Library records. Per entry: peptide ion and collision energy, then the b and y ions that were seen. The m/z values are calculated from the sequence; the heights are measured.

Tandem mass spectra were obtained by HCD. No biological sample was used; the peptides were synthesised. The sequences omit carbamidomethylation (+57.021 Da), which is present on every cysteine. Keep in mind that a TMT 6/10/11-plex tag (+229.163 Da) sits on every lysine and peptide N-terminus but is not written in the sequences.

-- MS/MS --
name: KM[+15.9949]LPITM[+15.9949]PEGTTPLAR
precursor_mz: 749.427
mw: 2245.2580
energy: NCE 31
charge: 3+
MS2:
175.1190   10 <y1>
246.1561   2 <y2>
294.2177   2 <b1 2+>
367.7354   9 <b2 2+>
424.2774   32 <b3 2+>
456.2929   9 <y4>
471.2562   24 <y9 2+>
472.8038   6 <b4 2+>
529.3458   30 <b5 2+>
544.7739   3 <y10 2+>
557.3406   5 <y5>
579.8697   39 <b6 2+>
587.4281   4 <b1>
595.2977   2 <y11 2+>
653.3874   29 <b7 2+>
658.3882   4 <y6>
700.3661   6 <y13 2+>
715.4097   27 <y7>
766.4351   5 <b9 2+>
794.9458   2 <b10 2+>
844.4523   10 <y8>
845.4696   5 <b11 2+>
847.5475   7 <b3>
895.9935   3 <b12 2+>
941.5051   100 <y9>
1001.0619   1 <b14 2+>
1036.5804   2 <b15 2+>
1057.6844   7 <b5>
1088.5405   8 <y10>
1158.7321   5 <b6>
1189.5881   12 <y11>
1302.6722   2 <y12>
1305.7675   3 <b7>
1399.7250   9 <y13>

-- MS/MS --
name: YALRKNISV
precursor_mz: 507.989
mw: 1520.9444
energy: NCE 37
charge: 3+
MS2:
118.0863   17 <y1>
205.1183   50 <y2>
367.2315   22 <b4 2+>
393.2336   33 <b1>
464.2707   100 <b2>
529.8478   11 <y7 2+>
545.8605   8 <b5 2+>
565.3664   42 <y8 2+>
577.3547   39 <b3>
602.8820   11 <b6 2+>
733.4558   8 <b4>
789.5032   14 <y5>

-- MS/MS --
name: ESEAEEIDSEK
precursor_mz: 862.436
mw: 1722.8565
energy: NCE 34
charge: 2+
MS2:
359.2128   40 <b1>
376.2757   47 <y1>
446.2448   16 <b2>
505.3183   11 <y2>
575.2874   39 <b3>
592.3503   100 <y3>
646.3245   22 <b4>
707.3773   30 <y4>
775.3671   31 <b5>
820.4614   21 <y5>
904.4097   36 <b6>
949.5040   16 <y6>
1017.4938   14 <b7>
1078.5465   10 <y7>
1132.5208   44 <b8>
1149.5836   15 <y8>
1219.5527   4 <b9>
1278.6262   4 <y9>
1348.5953   6 <b10>
1365.6583   10 <y10>

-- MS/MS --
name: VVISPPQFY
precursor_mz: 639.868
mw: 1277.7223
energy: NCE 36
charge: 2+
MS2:
182.0812   8 <y1>
329.1496   11 <y2>
329.2386   15 <b1>
428.3070   31 <b2>
541.3911   40 <b3>
554.2609   3 <y4>
628.4232   100 <b4>
651.3137   9 <y5>
725.4759   2 <b5>
950.5872   14 <b7>

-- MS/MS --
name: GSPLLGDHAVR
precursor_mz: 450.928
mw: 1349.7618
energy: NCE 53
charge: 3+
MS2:
175.1190   22 <y1>
241.6453   2 <y4 2+>
274.1874   5 <y2>
287.1917   27 <b1>
345.2245   12 <y3>
374.2237   100 <b2>
471.2765   3 <b3>
482.2834   12 <y4>
584.3605   6 <b4>
654.3318   2 <y6>

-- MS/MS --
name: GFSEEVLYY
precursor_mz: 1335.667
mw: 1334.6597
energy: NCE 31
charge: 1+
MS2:
287.1917   5 <b1>
434.2601   8 <b2>
521.2921   8 <b3>
650.3347   23 <b4>
779.3773   100 <b5>
878.4457   78 <b6>
991.5298   54 <b7>
1154.5931   15 <b8>

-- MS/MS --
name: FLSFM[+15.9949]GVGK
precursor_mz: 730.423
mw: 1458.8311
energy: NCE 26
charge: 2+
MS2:
376.2757   21 <y1>
377.2386   95 <b1>
433.2972   79 <y2>
490.3227   100 <b2>
532.3656   16 <y3>
577.3547   50 <b3>
589.3871   64 <y4>
724.4232   48 <b4>
736.4225   31 <y5>
871.4586   30 <b5>
883.4909   29 <y6>
928.4800   9 <b6>
970.5229   67 <y7>
1027.5485   35 <b7>
1083.6069   52 <y8>
1084.5698   26 <b8>

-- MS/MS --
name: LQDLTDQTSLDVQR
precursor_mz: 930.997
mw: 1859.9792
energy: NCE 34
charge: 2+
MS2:
175.1190   32 <y1>
303.1775   8 <y2>
343.2543   54 <b1>
402.2459   100 <y3>
471.3128   24 <b2>
517.2729   9 <y4>
586.3398   81 <b3>
630.3569   3 <y5>
699.4238   26 <b4>
717.3890   9 <y6>
800.4716   14 <b5>
818.4366   9 <y7>
915.4985   66 <b6>
946.4952   56 <y8>
1043.5570   12 <b7>
1061.5222   9 <y9>
1144.6047   11 <b8>
1162.5698   19 <y10>
1231.6367   10 <b9>
1275.6539   71 <y11>
1344.7208   5 <b10>
1390.6809   12 <y12>
1459.7478   28 <b11>
1518.7395   17 <y13>

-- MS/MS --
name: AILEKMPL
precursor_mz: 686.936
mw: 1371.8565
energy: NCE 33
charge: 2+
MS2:
229.1547   10 <y2>
301.2073   23 <b1>
360.1952   3 <y3>
414.2914   21 <b2>
507.3416   34 <b5 2+>
527.3754   13 <b3>
572.8619   100 <b6 2+>
621.3882   7 <b7 2+>
656.4180   17 <b4>
717.4531   13 <y4>
846.4957   12 <y5>
959.5797   14 <y6>
1013.6760   3 <b5>
1072.6638   10 <y7>
1144.7164   9 <b6>

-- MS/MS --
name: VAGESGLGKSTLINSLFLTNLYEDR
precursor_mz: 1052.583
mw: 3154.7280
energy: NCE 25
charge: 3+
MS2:
175.1190   85 <y1>
290.1459   36 <y2>
329.2386   41 <b1>
400.2757   19 <b2>
419.1885   12 <y3>
582.2518   20 <y4>
586.3398   29 <b4>
629.3820   30 <b9 2+>
672.8980   18 <b10 2+>
673.3718   13 <b5>
695.3359   10 <y5>
723.4219   40 <b11 2+>
779.9639   83 <b12 2+>
809.3788   23 <y6>
836.5059   100 <b13 2+>
843.4774   12 <b7>
893.5273   35 <b14 2+>
910.4265   33 <y7>
937.0434   42 <b15 2+>
993.5854   83 <b16 2+>
1023.5106   33 <y8>
1067.1196   60 <b17 2+>
1123.6616   62 <b18 2+>
1157.1362   18 <y18 2+>
1170.5790   55 <y9>
1174.1855   27 <b19 2+>
1231.2069   11 <b20 2+>
1242.1890   12 <y20 2+>
1283.6631   12 <y10>
1285.7050   25 <y21 2+>
1287.7490   21 <b21 2+>
1369.2806   10 <b22 2+>
1370.6951   17 <y11>
1378.7371   13 <y23 2+>
1414.2556   41 <y24 2+>
1433.8020   20 <b23 2+>
1484.7380   33 <y12>
1491.3154   60 <b24 2+>
1597.8220   16 <y13>

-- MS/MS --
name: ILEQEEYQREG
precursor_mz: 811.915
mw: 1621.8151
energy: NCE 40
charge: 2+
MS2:
205.0819   4 <y2>
343.2543   100 <b1>
361.1830   18 <y3>
456.3383   46 <b2>
489.2416   13 <y4>
585.3809   55 <b3>
652.3049   39 <y5>
709.8775   4 <b9 2+>
713.4395   35 <b4>
781.3475   26 <y6>
842.4821   36 <b5>
910.3901   7 <y7>
971.5247   37 <b6>
1038.4487   19 <y8>
1134.5880   6 <b7>
1167.4912   15 <y9>
1262.6466   4 <b8>
1280.5753   30 <y10>